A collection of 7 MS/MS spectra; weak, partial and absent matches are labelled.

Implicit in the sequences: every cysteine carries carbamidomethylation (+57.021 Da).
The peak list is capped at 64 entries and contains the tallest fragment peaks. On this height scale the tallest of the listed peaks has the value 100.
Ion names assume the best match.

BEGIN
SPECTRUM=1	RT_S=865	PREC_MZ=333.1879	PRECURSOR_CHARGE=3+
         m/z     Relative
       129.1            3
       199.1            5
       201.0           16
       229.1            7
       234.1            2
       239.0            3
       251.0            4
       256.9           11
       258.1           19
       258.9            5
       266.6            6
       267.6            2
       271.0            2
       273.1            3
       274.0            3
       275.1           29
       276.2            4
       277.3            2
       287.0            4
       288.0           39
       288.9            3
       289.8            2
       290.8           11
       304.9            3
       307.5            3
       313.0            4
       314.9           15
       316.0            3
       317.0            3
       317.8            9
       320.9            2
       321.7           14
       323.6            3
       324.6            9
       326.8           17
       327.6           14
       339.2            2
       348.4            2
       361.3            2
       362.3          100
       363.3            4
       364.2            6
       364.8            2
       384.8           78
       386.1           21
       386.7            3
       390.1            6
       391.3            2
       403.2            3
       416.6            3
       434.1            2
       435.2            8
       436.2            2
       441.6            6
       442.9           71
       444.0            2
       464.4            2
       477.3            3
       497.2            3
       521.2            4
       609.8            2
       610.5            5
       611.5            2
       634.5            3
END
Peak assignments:
362.3 → b6++
442.9 → y7++
275.1 → y2
386.1 → y6++
258.1 → y2-NH3 or y6+++
317.8 → y5++
390.1 → y3
364.2 → b3
199.1 → a2
521.2 → y4
477.3 → b4
391.3 → y3 13C
Proposed sequence: LIHIMDQK (confident)
Backbone bonds with an ion: 6 of 7 | From protein: ATP-dependent RNA helicase DDX42 (Ddx42, Q810A7) | Protein positions: 312-319 | Protein's organism: Mus musculus

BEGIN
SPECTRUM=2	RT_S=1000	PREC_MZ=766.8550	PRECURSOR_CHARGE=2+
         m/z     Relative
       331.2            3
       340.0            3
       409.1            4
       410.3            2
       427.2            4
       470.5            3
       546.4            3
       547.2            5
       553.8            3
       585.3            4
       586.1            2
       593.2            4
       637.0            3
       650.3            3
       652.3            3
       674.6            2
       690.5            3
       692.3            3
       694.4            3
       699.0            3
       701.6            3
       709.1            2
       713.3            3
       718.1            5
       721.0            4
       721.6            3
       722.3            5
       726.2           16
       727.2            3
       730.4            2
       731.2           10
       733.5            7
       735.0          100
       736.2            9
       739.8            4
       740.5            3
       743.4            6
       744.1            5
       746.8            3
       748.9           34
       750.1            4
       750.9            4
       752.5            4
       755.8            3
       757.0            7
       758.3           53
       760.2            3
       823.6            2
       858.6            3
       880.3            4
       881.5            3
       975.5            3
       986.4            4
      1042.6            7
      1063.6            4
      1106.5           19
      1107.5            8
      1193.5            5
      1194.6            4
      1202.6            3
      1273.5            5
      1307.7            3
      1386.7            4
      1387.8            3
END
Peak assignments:
758.3 → precursor-H2O++
1106.5 → y9
1107.5 → y9 13C
733.5 → y6
1273.5 → b12
547.2 → y5
1193.5 → y10
1386.7 → b13
1194.6 → y10 13C
880.3 → y7
427.2 → b5
986.4 → b9
409.1 → b5-H2O
340.0 → b4
1307.7 → y11
1202.6 → b11
1387.8 → b13 13C
331.2 → y3
Proposed sequence: PGANSPEM[Oxidation]WSEAIK (fairly confident)
Backbone bonds with an ion: 9 of 13 | From protein: ATP-dependent RNA helicase DDX1 (Ddx1, Q91VR5) | Protein positions: 477-490 | Protein's organism: Mus musculus

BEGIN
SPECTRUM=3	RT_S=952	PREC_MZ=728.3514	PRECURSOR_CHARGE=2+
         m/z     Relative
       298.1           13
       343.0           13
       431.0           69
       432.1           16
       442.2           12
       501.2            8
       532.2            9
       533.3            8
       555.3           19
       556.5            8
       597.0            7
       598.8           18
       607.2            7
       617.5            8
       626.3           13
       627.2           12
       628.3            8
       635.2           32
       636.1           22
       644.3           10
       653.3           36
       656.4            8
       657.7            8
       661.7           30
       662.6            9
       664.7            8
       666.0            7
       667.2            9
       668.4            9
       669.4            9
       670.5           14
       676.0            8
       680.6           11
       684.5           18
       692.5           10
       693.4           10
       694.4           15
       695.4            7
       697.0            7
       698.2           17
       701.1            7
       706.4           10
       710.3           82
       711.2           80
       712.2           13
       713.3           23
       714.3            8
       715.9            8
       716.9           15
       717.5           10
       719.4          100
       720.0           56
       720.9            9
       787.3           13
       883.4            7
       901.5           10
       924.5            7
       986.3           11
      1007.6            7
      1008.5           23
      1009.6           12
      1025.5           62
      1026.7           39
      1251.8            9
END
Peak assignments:
719.4 → precursor-H2O++
431.0 → y4
1025.5 → b11
1026.7 → b11 13C
1008.5 → b11-NH3
555.3 → b6
432.1 → y4 13C
298.1 → b3
787.3 → y8
1009.6 → b11-NH3 13C
901.5 → y9
532.2 → y5
556.5 → b6 13C
1007.6 → b11-H2O
924.5 → b10
883.4 → y9-H2O
Proposed sequence: IIAEGANGPTTPEAD (fairly confident)
Backbone bonds with an ion: 5 of 14 | From protein: Glutamate dehydrogenase 1, mitochondrial (Glud1, P26443) | Protein positions: 400-414 | Protein's organism: Mus musculus

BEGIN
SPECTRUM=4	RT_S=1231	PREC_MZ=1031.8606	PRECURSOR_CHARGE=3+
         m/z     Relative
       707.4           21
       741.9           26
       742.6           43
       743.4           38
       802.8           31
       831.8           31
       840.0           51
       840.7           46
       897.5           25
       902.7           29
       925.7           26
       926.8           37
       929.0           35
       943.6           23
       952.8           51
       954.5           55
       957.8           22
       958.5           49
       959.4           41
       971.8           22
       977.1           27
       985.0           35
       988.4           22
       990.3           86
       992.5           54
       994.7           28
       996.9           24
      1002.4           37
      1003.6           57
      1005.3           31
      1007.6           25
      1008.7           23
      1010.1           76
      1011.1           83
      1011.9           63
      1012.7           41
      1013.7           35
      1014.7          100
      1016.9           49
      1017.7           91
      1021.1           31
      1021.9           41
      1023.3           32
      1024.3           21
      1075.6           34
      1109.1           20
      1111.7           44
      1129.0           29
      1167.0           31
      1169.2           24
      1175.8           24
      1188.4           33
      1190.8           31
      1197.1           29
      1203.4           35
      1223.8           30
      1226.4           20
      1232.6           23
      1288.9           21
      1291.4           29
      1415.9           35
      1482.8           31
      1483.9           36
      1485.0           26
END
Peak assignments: no assignments
Proposed sequence: none found

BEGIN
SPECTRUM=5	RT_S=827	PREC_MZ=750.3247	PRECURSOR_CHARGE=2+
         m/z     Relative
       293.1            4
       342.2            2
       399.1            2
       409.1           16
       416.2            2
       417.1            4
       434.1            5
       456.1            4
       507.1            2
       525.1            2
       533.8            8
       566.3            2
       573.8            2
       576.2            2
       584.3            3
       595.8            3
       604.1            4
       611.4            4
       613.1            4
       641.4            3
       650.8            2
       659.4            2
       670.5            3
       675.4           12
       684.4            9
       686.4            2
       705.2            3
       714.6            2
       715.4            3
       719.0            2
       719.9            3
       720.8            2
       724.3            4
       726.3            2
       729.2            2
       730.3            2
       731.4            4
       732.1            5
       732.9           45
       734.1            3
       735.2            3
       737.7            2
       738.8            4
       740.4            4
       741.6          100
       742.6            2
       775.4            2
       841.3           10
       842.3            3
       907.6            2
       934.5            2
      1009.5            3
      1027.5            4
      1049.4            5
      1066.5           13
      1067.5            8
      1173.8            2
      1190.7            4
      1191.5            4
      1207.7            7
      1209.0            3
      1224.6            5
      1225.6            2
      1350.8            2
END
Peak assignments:
741.6 → precursor-H2O++
1066.5 → y8
675.4 → b11-H2O++
841.3 → y6
684.4 → b11++
533.8 → y8++
1067.5 → y8 13C
1224.6 → y10
1049.4 → y8-NH3
434.1 → b4
1190.7 → b10-NH3
293.1 → y2
456.1 → y3
417.1 → b4-NH3
1191.5 → b10-NH3 13C
1027.5 → b9-NH3
842.3 → y6 13C
641.4 → b6-H2O
726.3 → y5-H2O
659.4 → b6
686.4 → y11++
1225.6 → y10 13C
416.2 → b4-H2O
566.3 → y4-H2O
Proposed sequence: QFGTPKPCQYCN (confident)
Backbone bonds with an ion: 7 of 11 | From protein: Protein FAM76B (Fam76b, Q80XP8) | Protein positions: 66-77 | Protein's organism: Mus musculus

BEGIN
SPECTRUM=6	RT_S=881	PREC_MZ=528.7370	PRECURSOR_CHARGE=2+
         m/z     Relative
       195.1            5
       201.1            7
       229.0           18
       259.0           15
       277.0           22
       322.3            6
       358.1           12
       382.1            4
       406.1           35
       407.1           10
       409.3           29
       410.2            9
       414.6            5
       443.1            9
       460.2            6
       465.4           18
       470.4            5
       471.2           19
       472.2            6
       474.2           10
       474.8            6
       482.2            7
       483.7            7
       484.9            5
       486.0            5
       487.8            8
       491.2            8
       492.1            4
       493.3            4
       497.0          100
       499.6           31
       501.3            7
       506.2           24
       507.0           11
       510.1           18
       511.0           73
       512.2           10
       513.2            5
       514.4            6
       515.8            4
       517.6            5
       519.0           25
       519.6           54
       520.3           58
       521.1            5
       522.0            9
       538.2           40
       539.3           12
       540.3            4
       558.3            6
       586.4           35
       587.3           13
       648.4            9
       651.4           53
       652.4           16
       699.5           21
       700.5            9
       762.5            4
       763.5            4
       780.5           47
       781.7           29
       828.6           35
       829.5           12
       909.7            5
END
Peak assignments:
519.6 → precursor-H2O++
651.4 → y5
780.5 → y6
538.2 → y4
406.1 → b3
409.3 → y3
781.7 → y6 13C
277.0 → b2
652.4 → y5 13C
259.0 → b2-H2O
539.3 → y4 13C
407.1 → b3 13C
648.4 → b5
410.2 → y3 13C
491.2 → a4
501.3 → b4-H2O
322.3 → y2
762.5 → y6-H2O
Proposed sequence: M[Oxidation]EEIESFR (confident)
Backbone bonds with an ion: 5 of 7 | From protein: Probable ATP-dependent RNA helicase DDX56 (Ddx56, Q9D0R4) | Protein positions: 420-427 | Protein's organism: Mus musculus

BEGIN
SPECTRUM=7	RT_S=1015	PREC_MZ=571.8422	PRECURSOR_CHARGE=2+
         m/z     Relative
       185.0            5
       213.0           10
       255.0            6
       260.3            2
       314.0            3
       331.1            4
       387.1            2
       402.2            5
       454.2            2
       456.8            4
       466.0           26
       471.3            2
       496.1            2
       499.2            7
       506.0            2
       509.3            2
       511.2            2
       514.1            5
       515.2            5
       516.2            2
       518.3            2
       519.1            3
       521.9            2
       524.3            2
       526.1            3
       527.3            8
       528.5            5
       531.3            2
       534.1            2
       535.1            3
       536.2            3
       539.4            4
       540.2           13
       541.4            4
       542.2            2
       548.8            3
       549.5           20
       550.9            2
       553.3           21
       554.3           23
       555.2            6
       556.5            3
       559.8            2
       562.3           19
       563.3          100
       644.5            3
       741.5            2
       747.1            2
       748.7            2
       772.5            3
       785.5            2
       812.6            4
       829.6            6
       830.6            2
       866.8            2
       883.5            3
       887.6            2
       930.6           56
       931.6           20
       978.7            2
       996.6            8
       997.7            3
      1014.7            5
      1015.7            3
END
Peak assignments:
563.3 → precursor-H2O++
930.6 → y9
466.0 → y9++
931.6 → y9 13C
213.0 → b2
996.6 → b10
499.2 → b5
185.0 → a2
402.2 → y4
331.1 → y3
772.5 → y7
883.5 → b9
997.7 → b10 13C
741.5 → b7
Proposed sequence: LVTGQEIAALK (confident)
Backbone bonds with an ion: 7 of 10 | From protein: Kinesin-like protein KIF21B (Kif21b, Q9QXL1) | Protein positions: 1337-1347 | Protein's organism: Mus musculus

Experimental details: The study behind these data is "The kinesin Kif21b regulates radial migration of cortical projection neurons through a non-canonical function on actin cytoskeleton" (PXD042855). Sample origin: Mus musculus. Cleavage enzyme: trypsin. Peptides were fragmented with CID and the spectra were recorded on Orbitrap Exploris 480. The fragment scans are low resolution (about ±0.5 m/z).